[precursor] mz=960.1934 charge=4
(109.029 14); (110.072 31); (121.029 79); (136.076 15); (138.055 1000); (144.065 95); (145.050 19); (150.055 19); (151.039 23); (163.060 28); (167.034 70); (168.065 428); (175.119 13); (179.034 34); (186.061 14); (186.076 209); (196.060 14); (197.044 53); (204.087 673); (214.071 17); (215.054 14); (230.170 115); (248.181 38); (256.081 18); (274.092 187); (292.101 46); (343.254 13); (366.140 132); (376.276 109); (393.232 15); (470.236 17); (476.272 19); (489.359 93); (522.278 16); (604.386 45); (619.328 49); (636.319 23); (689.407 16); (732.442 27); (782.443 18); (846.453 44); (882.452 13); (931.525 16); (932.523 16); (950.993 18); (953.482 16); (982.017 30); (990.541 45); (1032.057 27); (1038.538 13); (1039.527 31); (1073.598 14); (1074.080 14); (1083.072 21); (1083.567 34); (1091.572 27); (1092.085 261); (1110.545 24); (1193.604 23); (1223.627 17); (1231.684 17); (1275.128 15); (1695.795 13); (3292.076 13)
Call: (tmt)-YEN(HexNAc3Hex5Fuc1NeuAc1)LSAINNQDIK(tmt) at M+1
ID confidence: 0.90
PTMs: a TMT 6/10/11-plex tag on the N-terminus, an N-glycan of composition HexNAc3Hex5Fuc1NeuAc1 on N3 and a TMT 6/10/11-plex tag on K13
Elemental formula: C152[13C]8H260N24[15N]2O80
Calculated monoisotopic mass: 3835.7285 Da
Matched intensity: 77%
Backbone bonds with an ion: 8 of 12
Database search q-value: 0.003
Precursor neutral mass: 3836.744 Da (M+1 peak)
Order not fixed by the main ion series: S5-N9
Peak annotations: 136.076 -> imm Y; 138.055 -> HexNAc fragment oxonium; 144.065 -> HexNAc fragment oxonium; 168.065 -> HexNAc-2H2O oxonium; 186.076 -> HexNAc-H2O oxonium; 204.087 -> HexNAc oxonium; 230.170 -> cleaved tag; 274.092 -> NeuAc-H2O oxonium; 292.101 -> NeuAc oxonium; 366.140 -> HexHexNAc oxonium; 376.276 -> y1; 393.232 -> b1; 470.236 -> int(INNQ); 489.359 -> y2; 522.278 -> b2; 604.386 -> y3; 636.319 -> b3; 732.442 -> y4; 990.541 -> Y0^2; 1092.085 -> Y1^2; 1231.684 -> y9

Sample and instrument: Source species: Canis lupus familiaris. Sample conditions: material: blood plasma. Protein cleavage by trypsin. Spectra from Q Exactive Plus.